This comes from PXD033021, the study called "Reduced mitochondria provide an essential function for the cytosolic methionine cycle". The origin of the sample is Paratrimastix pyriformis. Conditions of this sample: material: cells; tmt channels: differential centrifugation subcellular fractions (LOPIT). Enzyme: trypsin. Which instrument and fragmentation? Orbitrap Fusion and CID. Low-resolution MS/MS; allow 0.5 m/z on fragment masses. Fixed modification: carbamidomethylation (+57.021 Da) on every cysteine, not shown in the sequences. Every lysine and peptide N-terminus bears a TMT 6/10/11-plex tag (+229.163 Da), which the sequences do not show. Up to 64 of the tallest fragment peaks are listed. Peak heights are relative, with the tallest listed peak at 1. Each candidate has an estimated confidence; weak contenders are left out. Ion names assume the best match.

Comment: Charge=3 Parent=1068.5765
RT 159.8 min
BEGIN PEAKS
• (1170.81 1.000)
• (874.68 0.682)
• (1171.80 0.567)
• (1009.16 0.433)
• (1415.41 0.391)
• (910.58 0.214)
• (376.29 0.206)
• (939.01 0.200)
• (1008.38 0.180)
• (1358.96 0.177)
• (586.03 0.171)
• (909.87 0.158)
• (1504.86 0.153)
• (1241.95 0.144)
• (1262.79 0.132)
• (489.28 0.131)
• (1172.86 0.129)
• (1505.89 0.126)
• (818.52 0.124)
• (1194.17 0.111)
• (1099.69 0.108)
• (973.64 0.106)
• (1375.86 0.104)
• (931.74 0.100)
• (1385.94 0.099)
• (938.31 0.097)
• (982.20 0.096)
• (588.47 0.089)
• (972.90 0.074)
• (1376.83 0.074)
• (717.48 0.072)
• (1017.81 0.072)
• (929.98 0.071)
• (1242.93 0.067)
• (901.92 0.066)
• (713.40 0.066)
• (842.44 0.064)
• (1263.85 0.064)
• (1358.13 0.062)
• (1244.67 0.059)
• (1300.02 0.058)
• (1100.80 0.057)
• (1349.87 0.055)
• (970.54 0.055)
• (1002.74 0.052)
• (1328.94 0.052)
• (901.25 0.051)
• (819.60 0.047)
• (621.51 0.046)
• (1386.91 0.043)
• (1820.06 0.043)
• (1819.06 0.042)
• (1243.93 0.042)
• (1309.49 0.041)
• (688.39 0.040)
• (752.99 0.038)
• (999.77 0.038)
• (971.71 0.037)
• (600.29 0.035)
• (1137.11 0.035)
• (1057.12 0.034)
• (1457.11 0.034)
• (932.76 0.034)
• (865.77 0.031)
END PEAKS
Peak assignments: 376.29 is y1 | 489.28 is y2 | 588.47 is y3 | 717.48 is y4 | 818.52 is y5 | 931.74 is y6 | 1002.74 is y7 | 1170.81 is y9 | 586.03 is y9++ | 1241.95 is y10 | 621.51 is y10++ | 1328.94 is y11 | 1385.94 is y12 | 713.40 is b5 | 842.44 is b6 | 970.54 is b7 | 1099.69 is b8 | 1262.79 is b9 | 1375.86 is b10 | 1504.86 is b11 | 874.68 is b13++ | 1819.06 is b14 | 909.87 is b14++ | 938.31 is b15++ | 982.20 is b16++ | 1017.81 is b17++ | 1137.11 is b20++ | 901.25 is b14-H2O++ | 1057.12 is b18-H2O++ | 819.60 is y5 iso1 | 932.76 is y6 iso1 | 1100.80 is b8 iso1 | 1171.80 is y9 iso1 | 1242.93 is y10 iso1 | 1263.85 is b9 iso1 | 1376.83 is b10 iso1 | 1386.91 is y12 iso1 | 1505.89 is b11 iso1 | 1820.06 is b14 iso1
Top hit: GIEALEQEYLENEAGSAPAALTEVIK
Conf.: 0.99
Mods: only the fixed ones | Chemical formula: C136[13C]8H233N31[15N]2O48 | Calculated mass: 3202.7015 Da | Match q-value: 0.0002 | Taxon: Paratrimastix pyriformis | Observed mass: 3202.708 Da | Stretches of unproven order: G1-L5, N12-E13, P18-A19